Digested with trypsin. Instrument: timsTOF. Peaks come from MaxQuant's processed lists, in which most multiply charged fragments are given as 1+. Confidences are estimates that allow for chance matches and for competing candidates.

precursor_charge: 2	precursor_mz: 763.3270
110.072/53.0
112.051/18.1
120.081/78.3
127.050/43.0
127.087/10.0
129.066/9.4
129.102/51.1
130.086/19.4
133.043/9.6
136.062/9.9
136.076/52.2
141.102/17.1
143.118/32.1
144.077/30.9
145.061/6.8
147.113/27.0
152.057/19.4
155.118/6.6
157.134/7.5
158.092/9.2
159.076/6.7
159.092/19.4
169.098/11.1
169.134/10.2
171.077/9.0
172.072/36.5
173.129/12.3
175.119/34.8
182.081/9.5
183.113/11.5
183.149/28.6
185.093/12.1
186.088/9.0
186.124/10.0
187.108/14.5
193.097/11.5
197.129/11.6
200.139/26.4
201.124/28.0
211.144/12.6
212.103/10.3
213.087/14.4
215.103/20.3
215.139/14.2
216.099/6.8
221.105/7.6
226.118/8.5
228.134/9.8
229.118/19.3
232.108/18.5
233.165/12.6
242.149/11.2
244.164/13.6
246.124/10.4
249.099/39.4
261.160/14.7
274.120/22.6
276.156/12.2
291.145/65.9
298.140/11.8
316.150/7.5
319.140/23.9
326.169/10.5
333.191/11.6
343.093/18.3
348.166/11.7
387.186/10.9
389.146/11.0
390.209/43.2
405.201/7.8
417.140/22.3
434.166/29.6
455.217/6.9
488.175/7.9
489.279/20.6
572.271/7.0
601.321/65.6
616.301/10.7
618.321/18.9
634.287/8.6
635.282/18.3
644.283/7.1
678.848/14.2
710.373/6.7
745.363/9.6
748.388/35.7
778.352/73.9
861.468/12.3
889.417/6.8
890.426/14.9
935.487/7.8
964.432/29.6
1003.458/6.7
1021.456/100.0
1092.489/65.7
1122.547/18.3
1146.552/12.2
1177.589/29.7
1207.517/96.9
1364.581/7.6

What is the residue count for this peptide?
13 residues.

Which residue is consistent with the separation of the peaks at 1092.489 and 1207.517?
Gap of 115.028 observed, consistent with residue mass 115.027 for aspartate (D).

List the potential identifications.
[Carbamidomethyl]-NFDAGWC[Carbamidomethyl]EVGASR
Certainty: 0.85

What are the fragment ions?
* 120.081 = imm(F)
* 133.043 = imm(C(cam))
* 144.077 = a(1)
* 158.092 = y(1)-NH3
* 159.092 = imm(W)
* 172.072 = b(1)
* 175.119 = y(1)
* 216.099 = int. GAS
* 228.134 = int. VGA
* 291.145 = a(2)
* 319.140 = b(2)
* 333.191 = y(3)
* 390.209 = y(4)
* 417.140 = b(3)-NH3
* 434.166 = b(3)
* 488.175 = b(4)-NH3
* 489.279 = y(5)
* 618.321 = y(6)
* 778.352 = y(7)
* 964.432 = y(8)
* 1021.456 = y(9)
* 1092.489 = y(10)
* 1207.517 = y(11)

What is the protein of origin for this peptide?
Carboxypeptidase B (Cpb1, B2RS76), residues 251 to 263.

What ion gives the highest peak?
m/z 1021.456 is assigned as y(9), that is, the last 9 residues (GWCEVGASR), charge 1+.

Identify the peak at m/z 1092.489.
The signal at m/z 1092.489 corresponds to y(10), namely the last 10 residues (AGWCEVGASR), charge 1+.